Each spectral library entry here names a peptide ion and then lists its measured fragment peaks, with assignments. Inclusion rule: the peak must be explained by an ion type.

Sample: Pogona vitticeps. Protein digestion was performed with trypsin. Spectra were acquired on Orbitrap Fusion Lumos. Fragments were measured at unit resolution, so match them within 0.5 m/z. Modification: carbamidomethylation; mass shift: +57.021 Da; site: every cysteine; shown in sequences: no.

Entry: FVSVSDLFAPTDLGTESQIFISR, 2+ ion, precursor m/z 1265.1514
316.20 39 b3-H2O
375.25 16 y3
415.28 19 b4-H2O
502.31 15 b5-H2O
522.36 36 y4
730.42 17 b7-H2O
748.45 15 b7
763.47 13 y6
850.52 59 y7
895.52 15 b8
966.53 10 b9
979.53 23 y8
1080.60 25 y9
1137.63 104 y10
1250.69 157 y11
1365.76 40 y12
1466.79 34 y13
1545.81 65 y14-H2O
1563.85 999 y14
1616.82 30 y15-H2O
1634.87 425 y15
1781.91 252 y16
Probability correct: 0.99